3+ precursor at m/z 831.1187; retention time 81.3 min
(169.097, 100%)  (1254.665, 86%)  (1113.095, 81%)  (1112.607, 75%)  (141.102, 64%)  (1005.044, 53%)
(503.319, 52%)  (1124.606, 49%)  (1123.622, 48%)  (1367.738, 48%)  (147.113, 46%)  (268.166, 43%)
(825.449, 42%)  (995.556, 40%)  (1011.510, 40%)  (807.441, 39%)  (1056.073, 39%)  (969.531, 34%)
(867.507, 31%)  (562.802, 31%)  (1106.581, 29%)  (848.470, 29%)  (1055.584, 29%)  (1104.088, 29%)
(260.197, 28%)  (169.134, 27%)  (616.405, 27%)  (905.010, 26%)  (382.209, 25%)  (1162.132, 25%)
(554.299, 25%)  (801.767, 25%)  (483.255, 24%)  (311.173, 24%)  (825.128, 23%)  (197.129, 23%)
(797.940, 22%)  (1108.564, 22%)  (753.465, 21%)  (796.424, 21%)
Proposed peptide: APVNTAELTNLLMQQNHIGSVIK
How sure: 98%
Competing matches: nothing close
Elemental formula: C108H183N31O34S
Cleavages seen: 20 of 22
Organism: Mus musculus
Order taken from the database: G19-V21
Annotated peaks: b2 169.10; y11 1254.67; y20++ 1112.61; a2 141.10; y18++ 1005.04; y5 503.32; b11 1124.61; y10 1123.62; y12 1367.74; y1 147.11; b3 268.17; precursor-NH3+++ 825.45; y9 995.56; b10 1011.51; y22+++ 807.44; y17++ 969.53; y8 867.51; b11-H2O 1106.58; y15++ 848.47; y19++ 1055.58; y20-NH3++ 1104.09; y2 260.20; internal PV-CO 169.13; y6 616.41; y16++ 905.01; b4 382.21; y21++ 1162.13; b6 554.30; b5 483.26; internal PVN 311.17; internal PV 197.13; y14++ 797.94; y7 753.47; b8 796.42

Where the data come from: The material is from Mus musculus. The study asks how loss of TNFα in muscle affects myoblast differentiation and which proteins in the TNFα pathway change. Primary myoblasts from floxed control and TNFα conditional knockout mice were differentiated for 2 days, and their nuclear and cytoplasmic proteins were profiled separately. Conditions of this sample: material: primary myoblasts; genotype: floxed control (Tnf flox); time: 2 days differentiation; extract: nuclear protein fraction. Proteins were digested with trypsin. Instrument = Orbitrap Exploris 480; fragmentation = HCD.